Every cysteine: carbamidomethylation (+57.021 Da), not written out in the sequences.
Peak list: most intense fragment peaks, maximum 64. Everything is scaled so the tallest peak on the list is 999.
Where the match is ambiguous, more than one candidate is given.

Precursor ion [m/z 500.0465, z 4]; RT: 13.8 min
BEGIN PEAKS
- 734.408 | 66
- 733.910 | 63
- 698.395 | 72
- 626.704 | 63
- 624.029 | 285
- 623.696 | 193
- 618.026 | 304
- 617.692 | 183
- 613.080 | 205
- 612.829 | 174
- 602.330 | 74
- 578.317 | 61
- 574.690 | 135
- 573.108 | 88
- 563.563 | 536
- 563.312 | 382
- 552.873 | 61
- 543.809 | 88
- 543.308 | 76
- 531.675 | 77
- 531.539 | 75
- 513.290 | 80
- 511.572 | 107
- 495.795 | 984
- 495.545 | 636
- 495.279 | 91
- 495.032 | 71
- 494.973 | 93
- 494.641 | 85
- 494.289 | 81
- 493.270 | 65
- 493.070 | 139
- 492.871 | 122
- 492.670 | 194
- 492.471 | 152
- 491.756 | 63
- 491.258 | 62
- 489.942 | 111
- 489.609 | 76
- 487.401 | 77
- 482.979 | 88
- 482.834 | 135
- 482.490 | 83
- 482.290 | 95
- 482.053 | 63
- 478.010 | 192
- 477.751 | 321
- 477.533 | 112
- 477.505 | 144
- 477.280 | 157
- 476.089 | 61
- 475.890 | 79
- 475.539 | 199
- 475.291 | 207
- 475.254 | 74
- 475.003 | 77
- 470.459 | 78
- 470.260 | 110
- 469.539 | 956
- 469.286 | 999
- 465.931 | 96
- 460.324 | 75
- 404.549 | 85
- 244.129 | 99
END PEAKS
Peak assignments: no assignments
Match: no reliable match

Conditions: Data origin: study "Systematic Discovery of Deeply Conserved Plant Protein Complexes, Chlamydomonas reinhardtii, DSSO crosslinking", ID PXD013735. The origin of the sample is Chlamydomonas reinhardtii. Co-fractionation and crosslinking mass spectrometry to discover conserved protein complexes in Chlamydomonas reinhardtii. A native cell extract was separated by size exclusion chromatography. Each fraction was crosslinked with DSSO and digested with trypsin or chymotrypsin, and each digest was run twice. Recorded for this sample: run type: fraction series; strain: UTEX 90; material: whole-cell native extract; treatment: DSSO crosslinking (0.5 mM, 1 hour); extract: size exclusion chromatography fraction of native extract; fraction: SEC fraction 14. Protein digestion was performed with chymotrypsin. These are CID spectra acquired on Orbitrap Fusion Lumos.